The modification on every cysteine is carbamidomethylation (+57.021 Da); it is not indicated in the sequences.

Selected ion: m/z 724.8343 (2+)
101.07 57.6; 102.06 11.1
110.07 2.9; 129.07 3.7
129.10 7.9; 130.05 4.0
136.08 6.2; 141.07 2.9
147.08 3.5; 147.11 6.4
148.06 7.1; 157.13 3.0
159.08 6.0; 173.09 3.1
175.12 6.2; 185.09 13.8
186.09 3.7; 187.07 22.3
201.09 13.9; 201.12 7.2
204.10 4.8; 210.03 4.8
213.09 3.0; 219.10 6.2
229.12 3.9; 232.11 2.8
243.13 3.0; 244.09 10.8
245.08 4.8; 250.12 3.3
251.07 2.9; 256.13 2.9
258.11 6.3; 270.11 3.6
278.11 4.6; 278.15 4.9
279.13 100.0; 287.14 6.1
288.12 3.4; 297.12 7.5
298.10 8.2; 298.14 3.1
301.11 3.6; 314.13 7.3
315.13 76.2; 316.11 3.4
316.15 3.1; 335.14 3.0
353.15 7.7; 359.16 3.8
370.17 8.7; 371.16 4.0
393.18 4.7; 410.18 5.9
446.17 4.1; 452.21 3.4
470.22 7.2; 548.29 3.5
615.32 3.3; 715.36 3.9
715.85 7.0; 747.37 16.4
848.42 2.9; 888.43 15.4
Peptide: (+42.01)-AAEGETTPGTVDMK, 0.90
Calculated mass: 1447.6501 Da; Precursor neutral mass: 1447.654 Da; Residues whose order the peaks leave open: A1-A2, E5-T6, P8-V11
Fragment matches: y1 147.11 | y2 278.15 | y3 393.18 | y7 747.37 | y8 848.42 | b2 185.09 | b3 314.13 | b4 371.16 | y1-H2O 129.10 | b4-H2O 353.15 | E immonium 102.06

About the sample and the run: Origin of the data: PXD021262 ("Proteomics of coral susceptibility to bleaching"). Sample conditions: organism: Montipora capitata; material: coral tissue and skeletal matrix. The enzyme used for digestion was trypsin. Data were collected with HCD fragmentation on Q Exactive.